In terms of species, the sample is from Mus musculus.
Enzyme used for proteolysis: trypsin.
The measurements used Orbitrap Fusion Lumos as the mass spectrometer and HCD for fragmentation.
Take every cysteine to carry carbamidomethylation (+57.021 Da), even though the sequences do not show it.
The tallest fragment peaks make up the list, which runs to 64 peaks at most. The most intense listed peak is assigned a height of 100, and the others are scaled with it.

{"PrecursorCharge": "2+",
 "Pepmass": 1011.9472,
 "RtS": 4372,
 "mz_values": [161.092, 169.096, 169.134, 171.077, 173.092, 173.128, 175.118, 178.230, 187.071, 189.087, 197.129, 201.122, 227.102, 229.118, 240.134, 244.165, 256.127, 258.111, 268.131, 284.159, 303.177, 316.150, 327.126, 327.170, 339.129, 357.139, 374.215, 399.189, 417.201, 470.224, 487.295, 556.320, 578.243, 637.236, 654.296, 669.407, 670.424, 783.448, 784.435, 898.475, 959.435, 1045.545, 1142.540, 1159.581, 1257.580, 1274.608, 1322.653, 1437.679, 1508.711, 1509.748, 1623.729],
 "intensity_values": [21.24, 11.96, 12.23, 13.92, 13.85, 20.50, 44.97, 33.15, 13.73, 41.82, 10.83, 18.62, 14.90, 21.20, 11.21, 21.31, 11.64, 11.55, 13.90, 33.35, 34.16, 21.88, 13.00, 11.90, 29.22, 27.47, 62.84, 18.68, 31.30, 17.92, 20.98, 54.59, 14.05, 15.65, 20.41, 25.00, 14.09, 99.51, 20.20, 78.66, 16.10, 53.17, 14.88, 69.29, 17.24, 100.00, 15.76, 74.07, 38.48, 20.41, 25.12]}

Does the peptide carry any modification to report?
Yes. Modification(s): phosphorylation on S13.

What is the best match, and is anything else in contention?
TSIDAYDNFDNIS[Phospho]LAQR (confidence 99%)

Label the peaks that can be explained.
a2 161.092
b2-H2O 171.077
SI-CO internal 173.128
y1 175.118
DA internal 187.071
b2 189.087
SI internal 201.122
ID internal 229.118
b3-H2O 284.159
y2 303.177
SID internal 316.150
y3 374.215
b4-H2O 399.189
b4 417.201
b5-H2O 470.224
y4 487.295
y5-H3PO4 556.320
y5 654.296
y6-H3PO4 669.407
y7-H3PO4 783.448
y8-H3PO4 898.475
y9-H3PO4 1045.545
y10-H3PO4 1159.581
y11-H3PO4 1274.608
y12-H3PO4 1437.679
y13-H3PO4 1508.711
y14-H3PO4 1623.729

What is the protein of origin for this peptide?
Clathrin heavy chain 1 (Cltc, Q68FD5), residues 1482 to 1498; it is shared, with other genes numbering 1.

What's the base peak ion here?
m/z 1274.608 is assigned as y11-H3PO4, that is, the last 11 residues (DNFDNISLAQR), charge 1+ after loss of phosphoric acid.